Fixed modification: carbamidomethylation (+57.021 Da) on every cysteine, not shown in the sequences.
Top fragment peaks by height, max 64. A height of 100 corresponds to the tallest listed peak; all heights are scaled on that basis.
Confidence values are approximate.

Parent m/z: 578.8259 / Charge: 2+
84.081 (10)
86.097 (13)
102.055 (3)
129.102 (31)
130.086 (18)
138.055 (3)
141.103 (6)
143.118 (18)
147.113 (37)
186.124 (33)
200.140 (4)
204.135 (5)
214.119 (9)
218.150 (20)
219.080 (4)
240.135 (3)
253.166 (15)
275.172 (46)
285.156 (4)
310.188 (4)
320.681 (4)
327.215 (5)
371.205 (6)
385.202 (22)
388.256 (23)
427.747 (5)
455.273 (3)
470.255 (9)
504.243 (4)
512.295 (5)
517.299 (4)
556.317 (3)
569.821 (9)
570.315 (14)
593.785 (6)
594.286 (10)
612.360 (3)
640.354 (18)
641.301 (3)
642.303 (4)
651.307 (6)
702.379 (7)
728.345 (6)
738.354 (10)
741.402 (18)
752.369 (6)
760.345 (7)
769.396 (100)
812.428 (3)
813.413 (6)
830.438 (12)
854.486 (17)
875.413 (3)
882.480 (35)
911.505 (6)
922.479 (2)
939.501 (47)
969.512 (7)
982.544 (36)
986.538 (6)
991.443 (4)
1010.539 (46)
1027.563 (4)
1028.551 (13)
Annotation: no ion series assigned
Best hit: none found
Neutral mass: 1155.637 Da

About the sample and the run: Sample organism: Borreliella burgdorferi. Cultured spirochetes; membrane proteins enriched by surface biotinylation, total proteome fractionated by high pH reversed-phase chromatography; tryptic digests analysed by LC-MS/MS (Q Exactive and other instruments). Recorded for this sample: run type: fraction series; strain: B31-5A4; extract: total proteome, high pH reversed-phase fractionation; fraction: fraction 10.